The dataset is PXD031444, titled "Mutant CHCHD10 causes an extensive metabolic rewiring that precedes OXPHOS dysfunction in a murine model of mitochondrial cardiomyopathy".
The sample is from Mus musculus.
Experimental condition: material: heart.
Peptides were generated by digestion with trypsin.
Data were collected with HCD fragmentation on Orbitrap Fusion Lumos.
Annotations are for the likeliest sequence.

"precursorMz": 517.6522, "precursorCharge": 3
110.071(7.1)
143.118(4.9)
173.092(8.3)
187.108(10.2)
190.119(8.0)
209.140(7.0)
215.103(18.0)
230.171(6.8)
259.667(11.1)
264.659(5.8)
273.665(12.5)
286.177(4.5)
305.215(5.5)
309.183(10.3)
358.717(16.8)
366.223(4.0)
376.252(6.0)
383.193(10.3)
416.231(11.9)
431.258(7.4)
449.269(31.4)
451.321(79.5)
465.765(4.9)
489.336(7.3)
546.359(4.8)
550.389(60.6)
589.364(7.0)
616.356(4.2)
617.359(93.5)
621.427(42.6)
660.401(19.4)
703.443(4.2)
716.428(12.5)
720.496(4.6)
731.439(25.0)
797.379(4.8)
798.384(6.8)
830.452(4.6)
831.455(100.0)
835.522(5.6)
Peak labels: 831.455 -> b6, 617.359 -> b4, 451.321 -> y1, 550.389 -> y2, 621.427 -> y3, 449.269 -> b2, 215.103 -> int. VD, 716.428 -> b5, 383.193 -> int. PAVD, 187.108 -> int. VD-CO, 431.258 -> b2-H2O, 589.364 -> a4, 835.522 -> y5, 305.215 -> tag ion, 720.496 -> y4
Proposed peptides:
1. [TMTpro]-GSPAVDVAVK[TMTpro] | confident
Modifications: a TMTpro tag on the N-terminus and a TMTpro tag on K10; Precursor mass error: +1.5 ppm; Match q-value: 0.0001; Protein: Transthyretin (Ttr, P07309); Observed mass: 1549.935 Da; Order not shown by the fragments: G1-S2, P3-A4